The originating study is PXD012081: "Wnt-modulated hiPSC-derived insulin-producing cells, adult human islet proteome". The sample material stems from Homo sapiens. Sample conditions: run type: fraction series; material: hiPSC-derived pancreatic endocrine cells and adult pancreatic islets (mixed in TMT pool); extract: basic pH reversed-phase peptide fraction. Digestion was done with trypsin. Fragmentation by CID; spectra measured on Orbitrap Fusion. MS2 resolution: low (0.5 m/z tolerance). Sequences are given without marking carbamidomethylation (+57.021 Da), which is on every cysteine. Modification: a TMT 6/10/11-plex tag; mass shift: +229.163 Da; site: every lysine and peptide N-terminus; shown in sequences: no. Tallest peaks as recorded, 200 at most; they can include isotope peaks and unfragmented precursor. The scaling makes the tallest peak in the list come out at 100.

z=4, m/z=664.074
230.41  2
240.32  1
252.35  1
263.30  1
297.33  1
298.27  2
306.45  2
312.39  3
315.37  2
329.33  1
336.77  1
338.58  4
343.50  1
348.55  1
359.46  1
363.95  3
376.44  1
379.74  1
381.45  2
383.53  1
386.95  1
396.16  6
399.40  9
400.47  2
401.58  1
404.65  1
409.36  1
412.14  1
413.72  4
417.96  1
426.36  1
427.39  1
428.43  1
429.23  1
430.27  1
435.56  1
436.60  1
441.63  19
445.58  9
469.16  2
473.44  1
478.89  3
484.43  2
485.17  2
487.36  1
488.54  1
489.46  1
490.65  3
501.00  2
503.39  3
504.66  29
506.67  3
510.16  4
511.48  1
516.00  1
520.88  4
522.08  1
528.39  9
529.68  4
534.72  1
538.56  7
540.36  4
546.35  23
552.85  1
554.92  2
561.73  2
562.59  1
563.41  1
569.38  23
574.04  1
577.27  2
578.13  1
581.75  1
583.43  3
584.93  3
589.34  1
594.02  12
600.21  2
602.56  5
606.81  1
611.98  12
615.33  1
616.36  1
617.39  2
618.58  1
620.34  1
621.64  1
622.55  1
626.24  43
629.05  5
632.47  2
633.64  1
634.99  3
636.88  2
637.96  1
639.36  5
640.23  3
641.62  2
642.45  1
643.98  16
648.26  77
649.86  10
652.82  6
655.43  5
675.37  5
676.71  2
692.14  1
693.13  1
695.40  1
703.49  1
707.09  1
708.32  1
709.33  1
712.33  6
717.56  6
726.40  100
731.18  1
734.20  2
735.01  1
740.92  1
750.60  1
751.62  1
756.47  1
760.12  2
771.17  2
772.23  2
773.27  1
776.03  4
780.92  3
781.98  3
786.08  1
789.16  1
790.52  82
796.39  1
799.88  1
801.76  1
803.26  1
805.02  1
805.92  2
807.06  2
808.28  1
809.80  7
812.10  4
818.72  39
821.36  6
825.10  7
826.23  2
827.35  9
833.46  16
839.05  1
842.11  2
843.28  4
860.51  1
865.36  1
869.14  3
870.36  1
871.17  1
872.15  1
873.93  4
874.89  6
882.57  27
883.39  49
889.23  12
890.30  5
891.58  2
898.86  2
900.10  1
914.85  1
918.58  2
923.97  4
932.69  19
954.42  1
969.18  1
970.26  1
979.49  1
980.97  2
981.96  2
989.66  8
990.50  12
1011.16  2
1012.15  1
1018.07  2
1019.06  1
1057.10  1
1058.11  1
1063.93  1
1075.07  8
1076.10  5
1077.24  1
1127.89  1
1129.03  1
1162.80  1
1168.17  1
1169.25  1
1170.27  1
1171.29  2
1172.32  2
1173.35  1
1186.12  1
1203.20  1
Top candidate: LCFKENAEQGEVDM[+15.9949]ESHR (prob. 99%)
Modified residues: oxidation on M14
Elemental formula: C105[13C]8H179N29[15N]2O38S2
Bond coverage: 10 of 17
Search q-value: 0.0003
Neutral mass: 2652.267 Da
Order not shown by the fragments: L1-C2, F3-K4, E5-N6, A7-G10, S16-H17
Ion assignments:
y3 399.40
y4 528.39
y5 675.37
y7 889.23
b2 503.39
b4++ 504.66
b6++ 626.24
b10++ 818.72
b11++ 883.39
b12++ 932.69
b17+++ 827.35
b4-H2O 989.66
b4-NH3 or b13++ 990.50
y3 M+1 400.47
y7 M+1 890.30